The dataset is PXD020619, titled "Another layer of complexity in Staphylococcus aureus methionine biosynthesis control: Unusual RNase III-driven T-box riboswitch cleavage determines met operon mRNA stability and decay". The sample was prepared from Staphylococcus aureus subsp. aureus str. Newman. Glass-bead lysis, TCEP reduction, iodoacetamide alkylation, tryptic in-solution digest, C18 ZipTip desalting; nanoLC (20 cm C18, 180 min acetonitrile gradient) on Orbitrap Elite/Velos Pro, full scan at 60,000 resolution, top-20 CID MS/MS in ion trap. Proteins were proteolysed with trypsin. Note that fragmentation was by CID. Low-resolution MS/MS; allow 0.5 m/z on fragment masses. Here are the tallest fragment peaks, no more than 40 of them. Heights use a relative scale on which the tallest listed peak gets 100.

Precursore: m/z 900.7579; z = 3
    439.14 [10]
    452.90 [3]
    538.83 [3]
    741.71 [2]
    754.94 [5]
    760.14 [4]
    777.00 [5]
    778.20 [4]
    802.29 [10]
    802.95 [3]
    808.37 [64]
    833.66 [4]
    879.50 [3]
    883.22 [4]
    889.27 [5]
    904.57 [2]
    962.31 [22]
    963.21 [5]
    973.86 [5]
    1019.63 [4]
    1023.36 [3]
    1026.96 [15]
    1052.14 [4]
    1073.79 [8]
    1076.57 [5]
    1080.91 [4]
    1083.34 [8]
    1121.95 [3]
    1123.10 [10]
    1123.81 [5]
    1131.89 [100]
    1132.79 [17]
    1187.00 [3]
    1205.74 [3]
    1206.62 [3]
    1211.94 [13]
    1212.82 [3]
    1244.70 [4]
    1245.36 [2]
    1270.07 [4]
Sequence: YDC[+57.0215]PLETGVIAYLEGN[+0.9840]GSHTIAYR - 95%
Molecular formula: C119H178N30O40S; Monoisotopic mass: 2699.2537 Da; Cleavages seen: 9 of 23; From protein: Uncharacterized hydrolase SAV1398 (SAV1398, Q99U87); Location: 42-65; Taxon: Staphylococcus aureus; Residues the ladder does not order: Y1-D2, P4-L5, E6-T7, G8-V9, A11-E14, G17-R24
Peak labels:
1131.89 → y21²⁺
808.37 → y22³⁺
962.31 → y18²⁺ or b18-H2O²⁺
1026.96 → y19²⁺
1211.94 → y22²⁺
439.14 → b3
802.29 → y22-H2O³⁺
1076.57 → y10
777.00 → y14²⁺
833.66 → y15²⁺
1019.63 → y9
452.90 → y8²⁺
538.83 → y10²⁺
879.50 → b7
904.57 → y8